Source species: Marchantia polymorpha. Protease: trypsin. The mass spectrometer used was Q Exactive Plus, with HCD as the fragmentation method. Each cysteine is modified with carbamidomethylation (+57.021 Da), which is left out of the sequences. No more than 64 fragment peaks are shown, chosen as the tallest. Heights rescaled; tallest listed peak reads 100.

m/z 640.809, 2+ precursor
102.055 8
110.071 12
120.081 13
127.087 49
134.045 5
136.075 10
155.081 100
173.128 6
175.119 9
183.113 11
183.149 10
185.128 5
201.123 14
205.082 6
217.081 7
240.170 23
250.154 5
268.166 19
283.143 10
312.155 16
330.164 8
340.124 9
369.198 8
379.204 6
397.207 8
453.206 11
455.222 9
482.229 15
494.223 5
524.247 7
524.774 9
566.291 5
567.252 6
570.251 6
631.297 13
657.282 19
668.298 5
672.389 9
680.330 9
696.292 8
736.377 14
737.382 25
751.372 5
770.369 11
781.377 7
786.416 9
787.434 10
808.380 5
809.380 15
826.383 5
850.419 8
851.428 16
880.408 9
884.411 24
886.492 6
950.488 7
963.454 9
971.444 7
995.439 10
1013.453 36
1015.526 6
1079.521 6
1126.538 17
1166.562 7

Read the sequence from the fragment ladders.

The precursor at m/z 640.809 with charge 2+ has a neutral mass of 1279.603 Da.

Reading from the C-terminal end, the y series starts at water plus a proton (19.018):
y1 134.045: +115.027 = D
y2 205.082: +71.037 = A
y4 455.222: +250.140 = a gap that may be H + L/I (this step gives no order)
y5 570.251: +115.029 = D
y6 657.282: +87.031 = S
y7 770.369: +113.087 = L/I
y8 884.411: +114.042 = N
y9 1013.453: +129.042 = E
y10 1126.538: +113.085 = L/I
From the end of the y ladder to the whole peptide (MH+): 154.07 = a gap that may be G + P (this step gives no order)

b series read N-terminus first; origin at a proton (1.007):
b2 155.081: +154.074 = a gap that may be G + P (this step gives no order)
b3 268.166: +113.085 = L/I
b4 397.207: +129.041 = E
b? 963.454: +566.247 = a stretch that the mass alone does not identify
Taking water and the last b ion from MH+ leaves 299.15 = a gap that may be L/I + W (this step gives no order)

The complement of y 455.222 lies 137.06 from b 963.454: H
The complement of y 205.082 lies 113.08 from b 963.454: L/I

So far the sequence reads {154.074}LENLSDHLAD, with masses in place of the unread parts. L is written for L/I.

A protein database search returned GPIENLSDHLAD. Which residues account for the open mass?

154.074 = GP (calculated 154.074)
Total: 1279.604 Da calculated, 1279.603 Da from the precursor.

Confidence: almost certain, 99%
Ions assigned:
ion	m/z
y1	134.045
y2	205.082
y4	455.222
y5	570.251
y6	657.282
y7	770.369
y8	884.411
y9	1013.453
y10	1126.538
b2	155.081
b3	268.166
b4	397.207
b9	963.454
b9++	482.229
y9-H2O	995.439
b3-H2O	250.154
b5-NH3	494.223
b8-H2O	808.380
a2	127.087
a3	240.170
internal LS-CO	173.128
internal LS-H2O	183.113
internal LA	185.128
internal LS	201.123
internal SDH	340.124
internal LSDH	453.206
imm E	102.055
imm H	110.071